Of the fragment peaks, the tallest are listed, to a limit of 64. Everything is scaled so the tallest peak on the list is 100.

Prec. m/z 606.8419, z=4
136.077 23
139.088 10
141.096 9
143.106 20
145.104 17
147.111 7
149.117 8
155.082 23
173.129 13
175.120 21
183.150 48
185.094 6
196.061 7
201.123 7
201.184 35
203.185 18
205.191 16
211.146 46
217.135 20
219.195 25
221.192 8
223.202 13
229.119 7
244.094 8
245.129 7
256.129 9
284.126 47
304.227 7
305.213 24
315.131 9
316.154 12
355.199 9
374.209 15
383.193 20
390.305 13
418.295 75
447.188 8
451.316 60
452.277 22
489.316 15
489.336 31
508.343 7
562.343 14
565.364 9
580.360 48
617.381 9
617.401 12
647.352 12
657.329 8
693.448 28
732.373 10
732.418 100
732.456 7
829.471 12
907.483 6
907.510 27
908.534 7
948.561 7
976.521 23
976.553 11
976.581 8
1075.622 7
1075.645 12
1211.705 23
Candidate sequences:
1. [iTRAQ8plex]-LAQDPFPLYPGEVLEK[iTRAQ8plex] | near certain, 99%
Formula: C100[13C]14H178N24[15N]2O31; Monoisotopic mass: 2423.3562 Da; Precursor error: -7.3 ppm; Explained intensity: 48%; Bonds covered: 10 of 15; Neutral mass: 2423.338 Da; Order not fixed by the main ion series: P7-Y9, P10-V13
Peak identities: {"451.316": "y1", "580.360": "y2", "693.448": "y3", "1075.622": "y7", "418.295": "b1", "489.336": "b2", "617.401": "b3", "732.418": "b4", "829.471": "b5", "976.553": "b6", "562.343": "y2-H2O", "452.277": "y5-H2O++", "390.305": "a1", "284.126": "internal-PGE", "315.131": "internal-AQD", "374.209": "internal-PLY", "383.193": "internal-PGEV", "447.188": "internal-YPGE", "136.077": "immonium Y", "305.213": "cleaved tag"}

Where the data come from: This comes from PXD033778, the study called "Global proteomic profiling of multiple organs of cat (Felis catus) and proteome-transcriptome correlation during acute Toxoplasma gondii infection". Source organism: Felis catus. The sample: time: 7 days post-infection. The sample was digested using trypsin. Recorded on TripleTOF 5600.